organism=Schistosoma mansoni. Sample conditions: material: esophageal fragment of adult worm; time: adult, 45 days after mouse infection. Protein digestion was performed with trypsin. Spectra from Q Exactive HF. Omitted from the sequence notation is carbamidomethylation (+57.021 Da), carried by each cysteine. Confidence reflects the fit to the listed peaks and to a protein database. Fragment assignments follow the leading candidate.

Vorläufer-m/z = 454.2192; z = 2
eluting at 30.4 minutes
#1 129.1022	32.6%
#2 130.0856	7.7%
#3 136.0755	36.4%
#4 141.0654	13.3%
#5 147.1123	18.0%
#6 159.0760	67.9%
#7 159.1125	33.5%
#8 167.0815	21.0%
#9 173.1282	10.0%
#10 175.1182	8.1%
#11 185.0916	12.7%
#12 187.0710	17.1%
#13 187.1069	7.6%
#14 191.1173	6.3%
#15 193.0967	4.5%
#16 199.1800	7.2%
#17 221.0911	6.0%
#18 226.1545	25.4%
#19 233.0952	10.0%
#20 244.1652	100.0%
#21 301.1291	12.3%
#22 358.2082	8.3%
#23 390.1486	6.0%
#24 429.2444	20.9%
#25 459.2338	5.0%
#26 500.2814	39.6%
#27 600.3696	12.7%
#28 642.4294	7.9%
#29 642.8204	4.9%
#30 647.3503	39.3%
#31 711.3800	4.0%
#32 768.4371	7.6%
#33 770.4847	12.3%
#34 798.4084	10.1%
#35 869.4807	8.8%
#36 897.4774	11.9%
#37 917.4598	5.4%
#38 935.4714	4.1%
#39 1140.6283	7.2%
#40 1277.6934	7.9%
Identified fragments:
147.1123  y_1+
244.1652  y_2+
358.2082  y_3+
429.2444  y_4+
500.2814  y_5+
647.3503  y_6+
129.1022  y_1-H2O+
130.0856  y_1-NH3+
226.1545  y_2-H2O+
390.1486  b_3-H2O+
233.0952  a_2+
Leading candidate: EMFAANPK [0.99]
Modifications: none
Theoretical neutral mass: 906.4269 Da
Error: -3.4 ppm
Share of listed intensity explained: 45%
Backbone bonds with an ion: 6 of 7
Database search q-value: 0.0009
Protein's organism: Schistosoma mansoni
Measured neutral mass: 906.424 Da
Stretches of unproven order: E1-M2